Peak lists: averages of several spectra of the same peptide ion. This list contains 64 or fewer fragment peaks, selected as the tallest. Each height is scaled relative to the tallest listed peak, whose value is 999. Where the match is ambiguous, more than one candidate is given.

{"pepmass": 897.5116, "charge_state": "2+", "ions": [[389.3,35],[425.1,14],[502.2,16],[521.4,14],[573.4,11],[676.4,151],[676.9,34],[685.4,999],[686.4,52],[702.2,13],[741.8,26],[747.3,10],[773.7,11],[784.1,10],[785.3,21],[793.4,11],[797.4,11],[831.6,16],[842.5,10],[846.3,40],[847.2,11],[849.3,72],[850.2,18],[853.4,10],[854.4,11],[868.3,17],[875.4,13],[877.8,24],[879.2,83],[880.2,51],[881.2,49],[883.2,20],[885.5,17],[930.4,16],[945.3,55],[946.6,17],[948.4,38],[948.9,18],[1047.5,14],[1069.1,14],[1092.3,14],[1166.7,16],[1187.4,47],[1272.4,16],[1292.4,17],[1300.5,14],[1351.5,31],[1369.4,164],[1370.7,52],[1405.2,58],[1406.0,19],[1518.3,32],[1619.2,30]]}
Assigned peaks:
y3 +LTR	389.3
y7	849.3
y8 +V	948.4
y12	1369.4
y12^2	685.4
y13^2 +L	741.8
y14^2 +S	785.3
b8	846.3
b9 +V	945.3
y12-H2O	1351.5
y12-H2O^2	676.4
b8 iso1	847.2
y7 iso1	850.2
Peptide: Q[Gln->pyro-Glu]LSLPPQVVFEAILTR
Posterior probability: 99%
Runners-up: none close
PTMs: cyclisation to pyroglutamate on Q1 | Elemental formula: C84H136N20O23 | Cleavages seen: 6 of 15 | Source protein: Nitrogen regulatory protein (ptsN, P69829) | Position in protein: 42-57 | Order taken from the database: Q1-L2, P5-V8, F10-I13, L14-R16

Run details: Biological source: Escherichia coli. MS/MS fragmentation: CID. MS2 resolution: low (0.5 m/z tolerance).